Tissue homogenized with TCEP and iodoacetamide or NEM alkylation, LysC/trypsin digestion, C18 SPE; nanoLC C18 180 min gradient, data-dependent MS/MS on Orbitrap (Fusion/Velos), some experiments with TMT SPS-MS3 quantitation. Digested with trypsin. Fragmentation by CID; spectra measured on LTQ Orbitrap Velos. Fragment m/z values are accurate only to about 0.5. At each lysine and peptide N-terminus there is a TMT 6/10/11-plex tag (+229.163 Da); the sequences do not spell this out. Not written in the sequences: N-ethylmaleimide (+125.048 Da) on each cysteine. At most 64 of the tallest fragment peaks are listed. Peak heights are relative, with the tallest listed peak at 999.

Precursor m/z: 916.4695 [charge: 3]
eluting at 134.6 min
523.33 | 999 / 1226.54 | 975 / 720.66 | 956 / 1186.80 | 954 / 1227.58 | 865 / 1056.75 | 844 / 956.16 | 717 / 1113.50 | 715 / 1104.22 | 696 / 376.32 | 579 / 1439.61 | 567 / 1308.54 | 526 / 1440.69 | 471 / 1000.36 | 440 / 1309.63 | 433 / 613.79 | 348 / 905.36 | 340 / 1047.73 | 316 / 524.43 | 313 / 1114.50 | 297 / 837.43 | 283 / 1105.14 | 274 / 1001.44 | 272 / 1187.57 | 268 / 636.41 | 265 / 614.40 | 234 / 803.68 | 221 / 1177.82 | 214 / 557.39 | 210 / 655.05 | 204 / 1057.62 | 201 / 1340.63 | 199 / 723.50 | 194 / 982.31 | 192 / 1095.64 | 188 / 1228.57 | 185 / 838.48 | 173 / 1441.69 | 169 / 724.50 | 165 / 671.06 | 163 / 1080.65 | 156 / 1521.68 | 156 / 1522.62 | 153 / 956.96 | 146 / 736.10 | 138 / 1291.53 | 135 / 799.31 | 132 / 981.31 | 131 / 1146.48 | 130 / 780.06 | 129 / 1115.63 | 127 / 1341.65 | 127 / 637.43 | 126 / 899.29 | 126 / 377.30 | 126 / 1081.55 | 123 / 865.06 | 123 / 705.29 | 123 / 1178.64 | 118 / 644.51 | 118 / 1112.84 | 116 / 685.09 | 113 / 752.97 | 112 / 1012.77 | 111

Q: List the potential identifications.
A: GQCDLELINVCNENSLFK 99%

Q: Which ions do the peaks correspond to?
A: 376.32 -> y1, 377.30 -> y1 isotope, 523.33 -> y2, 524.43 -> y2 isotope, 557.39 -> b7++, 613.79 -> b8++, 636.41 -> y3, 637.43 -> y3 isotope, 655.05 -> y8++, 671.06 -> b9++, 720.66 -> b10++, 723.50 -> y4, 837.43 -> y5, 838.48 -> y5 isotope, 956.16 -> b13++, 982.31 -> b6-H2O, 1000.36 -> b6, 1001.44 -> b6 isotope, 1012.77 -> b14++, 1056.75 -> b15++, 1080.65 -> y7, 1081.55 -> y7 isotope, 1104.22 -> b16-H2O++, 1112.84 -> b16++, 1113.50 -> b7, 1114.50 -> b7 isotope, 1186.80 -> b17++, 1226.54 -> b8, 1227.58 -> b8 isotope, 1291.53 -> y8-NH3, 1308.54 -> y8, 1309.63 -> y8 isotope, 1340.63 -> b9, 1341.65 -> b9 isotope, 1439.61 -> b10, 1440.69 -> b10 isotope, 1521.68 -> y10, 1522.62 -> y10 isotope

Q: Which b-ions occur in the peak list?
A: b6, b7, b8, b9, b10, b13, b14, b15, b16 and b17.

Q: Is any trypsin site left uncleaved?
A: No missed cleavages.